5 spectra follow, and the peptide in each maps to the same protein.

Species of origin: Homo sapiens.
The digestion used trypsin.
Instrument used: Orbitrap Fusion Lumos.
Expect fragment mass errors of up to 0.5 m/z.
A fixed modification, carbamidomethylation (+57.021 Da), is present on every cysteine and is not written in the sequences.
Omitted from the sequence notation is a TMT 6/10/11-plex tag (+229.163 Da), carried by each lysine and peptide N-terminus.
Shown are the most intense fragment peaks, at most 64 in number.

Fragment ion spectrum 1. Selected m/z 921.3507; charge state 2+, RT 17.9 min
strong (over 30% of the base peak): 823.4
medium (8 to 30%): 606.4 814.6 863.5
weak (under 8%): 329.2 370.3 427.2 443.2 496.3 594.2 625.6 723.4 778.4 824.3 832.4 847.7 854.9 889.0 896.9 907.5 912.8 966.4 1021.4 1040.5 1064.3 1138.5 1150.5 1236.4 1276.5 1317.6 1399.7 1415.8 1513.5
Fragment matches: {"329.2": "y_3", "370.3": "b_2-98", "427.2": "b_3-98", "443.2": "y_4", "594.2": "b_4-98", "606.4": "y_5", "723.4": "b_5-98", "778.4": "y_7", "966.4": "b_7-98", "1021.4": "y_9", "1064.3": "b_7", "1138.5": "b_9-98", "1150.5": "y_10", "1236.4": "b_9", "1276.5": "y_12-98", "1513.5": "b_11"}
Suggested sequence: AS(ph)GS(ph)ENEGDYNPGR
Confidence: almost certain, 99%

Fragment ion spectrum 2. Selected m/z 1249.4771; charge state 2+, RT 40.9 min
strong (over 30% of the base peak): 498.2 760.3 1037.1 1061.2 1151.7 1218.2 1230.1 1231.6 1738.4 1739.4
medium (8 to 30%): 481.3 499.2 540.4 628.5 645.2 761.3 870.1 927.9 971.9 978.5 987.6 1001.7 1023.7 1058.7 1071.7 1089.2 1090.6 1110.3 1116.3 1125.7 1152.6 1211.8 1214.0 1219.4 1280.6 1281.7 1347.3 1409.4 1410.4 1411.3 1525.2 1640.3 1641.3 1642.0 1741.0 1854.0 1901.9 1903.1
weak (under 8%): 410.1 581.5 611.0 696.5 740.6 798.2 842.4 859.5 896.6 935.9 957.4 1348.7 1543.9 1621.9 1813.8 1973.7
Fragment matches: {"410.1": "y_3-17", "498.2": "y_4", "499.2": "y_4 isotope", "540.4": "b_2", "645.2": "y_5", "740.6": "b_4", "760.3": "y_6", "761.3": "y_6 isotope", "842.4": "y_7-17", "859.5": "y_7", "957.4": "y_8-17", "1089.2": "y_9", "1151.7": "b_7", "1152.6": "b_7 isotope", "1218.2": "y_10", "1219.4": "y_10 isotope", "1280.6": "b_8", "1281.7": "b_8 isotope", "1347.3": "y_11", "1409.4": "b_9", "1738.4": "b_12", "1973.7": "b_15-98"}
Suggested sequence: YFAES(ph)DEEEDDVDFAM(ox)FN
Confidence: almost certain, 99%

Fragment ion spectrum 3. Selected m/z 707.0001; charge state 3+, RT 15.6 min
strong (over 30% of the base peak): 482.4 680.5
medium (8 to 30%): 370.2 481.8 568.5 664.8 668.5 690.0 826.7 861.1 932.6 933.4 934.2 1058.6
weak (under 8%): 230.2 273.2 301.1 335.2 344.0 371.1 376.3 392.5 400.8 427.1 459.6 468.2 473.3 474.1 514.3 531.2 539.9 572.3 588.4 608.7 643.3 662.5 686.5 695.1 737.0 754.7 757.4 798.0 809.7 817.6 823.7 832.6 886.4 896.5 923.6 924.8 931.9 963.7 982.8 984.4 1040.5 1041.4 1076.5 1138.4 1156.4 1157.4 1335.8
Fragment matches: {"273.2": "a_1", "301.1": "b_1", "344.0": "y_4^2+", "370.2": "b_2-98", "371.1": "b_2-98 isotope", "376.3": "y_1", "400.8": "y_5^2+", "468.2": "b_2", "482.4": "y_6^2+", "568.5": "y_8^2+", "643.3": "b_5-98", "668.5": "b_11-98^2+ or y_4-18", "686.5": "y_4", "690.0": "y_10^2+", "754.7": "y_11^2+", "757.4": "b_6-98", "798.0": "y_12^2+", "817.6": "y_13-18^2+", "823.7": "b_14-98^2+", "826.7": "y_13^2+", "861.1": "y_14-98^2+", "886.4": "b_7-98", "963.7": "y_6", "984.4": "b_7", "1058.6": "b_9-98", "1156.4": "b_9", "1157.4": "b_9 isotope"}
Suggested sequence: AS(ph)GSENEGDYNPGRK
Confidence: highly likely, 95%

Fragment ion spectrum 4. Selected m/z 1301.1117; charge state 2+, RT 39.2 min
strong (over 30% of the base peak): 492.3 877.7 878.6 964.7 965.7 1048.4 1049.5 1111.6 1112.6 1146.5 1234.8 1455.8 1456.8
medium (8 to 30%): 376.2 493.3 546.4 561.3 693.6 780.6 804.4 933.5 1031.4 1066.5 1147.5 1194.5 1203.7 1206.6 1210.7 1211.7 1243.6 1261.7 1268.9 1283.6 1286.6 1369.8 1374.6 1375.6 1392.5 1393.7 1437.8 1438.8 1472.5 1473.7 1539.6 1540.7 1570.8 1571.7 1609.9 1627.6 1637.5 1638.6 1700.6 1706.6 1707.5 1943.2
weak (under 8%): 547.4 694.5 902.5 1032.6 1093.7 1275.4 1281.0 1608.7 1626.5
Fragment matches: {"376.2": "y_1", "492.3": "b_2", "493.3": "b_2 isotope", "546.4": "y_3", "547.4": "y_3 isotope", "561.3": "b_3-98", "693.6": "y_4", "694.5": "y_4 isotope", "780.6": "y_5", "804.4": "b_5-98", "877.7": "y_6", "878.6": "y_6 isotope", "902.5": "b_5", "933.5": "b_6-98", "964.7": "y_7", "965.7": "y_7 isotope", "1031.4": "b_6", "1032.6": "b_6 isotope", "1048.4": "b_7-98", "1049.5": "b_7-98 isotope", "1093.7": "y_8-18", "1111.6": "y_8", "1146.5": "b_7", "1147.5": "b_7 isotope", "1206.6": "b_9-98", "1210.7": "y_9", "1211.7": "y_9 isotope", "1286.6": "b_9-18", "1374.6": "b_10-17", "1375.6": "b_10-17 isotope", "1392.5": "b_11-98", "1393.7": "b_11-98 isotope", "1437.8": "y_12-18", "1438.8": "y_12-17", "1455.8": "y_12", "1472.5": "b_11-18", "1539.6": "b_12-98", "1570.8": "y_13", "1943.2": "y_16"}
Suggested sequence: FDS(ph)NEEDSASVFSPSFGLK
Confidence: almost certain, 99%

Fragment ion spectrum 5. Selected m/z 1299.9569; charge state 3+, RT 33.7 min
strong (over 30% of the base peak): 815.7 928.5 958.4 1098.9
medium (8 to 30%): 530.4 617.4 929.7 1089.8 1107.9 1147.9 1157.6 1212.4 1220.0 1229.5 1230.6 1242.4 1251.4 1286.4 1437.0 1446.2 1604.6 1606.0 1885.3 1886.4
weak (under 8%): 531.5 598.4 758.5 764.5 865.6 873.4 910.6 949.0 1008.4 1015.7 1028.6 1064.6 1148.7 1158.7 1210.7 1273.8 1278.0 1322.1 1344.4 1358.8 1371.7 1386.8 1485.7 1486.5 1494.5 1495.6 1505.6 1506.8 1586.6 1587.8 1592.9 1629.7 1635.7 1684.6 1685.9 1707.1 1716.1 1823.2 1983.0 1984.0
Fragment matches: {"530.4": "y_3", "531.5": "y_3 isotope", "598.4": "b_4", "617.4": "y_4", "764.5": "y_5", "815.7": "y_10^2+", "865.6": "y_6", "928.5": "b_7", "929.7": "b_7 isotope", "958.4": "y_22-98^3+ or y_13^2+", "1015.7": "y_14^2+", "1028.6": "y_7", "1098.9": "y_15^2+ or y_16-98^2+", "1147.9": "y_16^2+", "1157.6": "y_8", "1158.7": "y_8 isotope", "1229.5": "b_10", "1230.6": "b_10 isotope", "1286.4": "y_19-98^2+", "1322.1": "b_21-98^2+", "1358.8": "b_11", "1386.8": "b_22-98^2+", "1437.0": "y_22-98^2+", "1485.7": "y_22^2+", "1505.6": "b_12", "1587.8": "b_13-17", "1635.7": "b_26-98^2+"}
Suggested sequence: ASPITNDGEDEFVPS(ph)DGLDKDEYTFSPGK
Confidence: almost certain, 99%

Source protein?
DNA topoisomerase 2-beta (TOP2B, Q02880).